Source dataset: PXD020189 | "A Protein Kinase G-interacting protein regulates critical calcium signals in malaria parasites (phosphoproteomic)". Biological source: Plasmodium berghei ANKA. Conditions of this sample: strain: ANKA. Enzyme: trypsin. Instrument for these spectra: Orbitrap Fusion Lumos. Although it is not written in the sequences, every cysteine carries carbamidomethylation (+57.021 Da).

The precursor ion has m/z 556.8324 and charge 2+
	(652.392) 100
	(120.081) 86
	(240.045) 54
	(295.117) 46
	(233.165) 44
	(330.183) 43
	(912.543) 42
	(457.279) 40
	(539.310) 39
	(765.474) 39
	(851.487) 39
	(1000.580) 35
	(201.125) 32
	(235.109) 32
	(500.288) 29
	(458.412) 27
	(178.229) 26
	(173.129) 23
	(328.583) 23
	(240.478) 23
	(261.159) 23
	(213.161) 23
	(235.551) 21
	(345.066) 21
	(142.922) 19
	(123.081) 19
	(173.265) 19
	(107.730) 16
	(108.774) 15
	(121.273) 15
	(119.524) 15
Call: LSFIINHIR (99%)
Modified residues: none; Theoretical neutral mass: 1111.6502 Da; Explained intensity: 52%; Backbone bonds with an ion: 5 of 8; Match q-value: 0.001; Source protein: Alpha/beta hydrolase (PBANKA_1322000, A0A509APL2); Species: Plasmodium berghei; Order taken from the database: N6-R9
Annotated peaks: 539.310: y4, 652.392: y5, 765.474: y6, 912.543: y7, 500.288: y8(2+), 201.125: b2, 330.183: b3-H2O, 173.129: a2, 233.165: internal FI-CO, 235.109: internal SF, 261.159: internal FI, 120.081: imm. F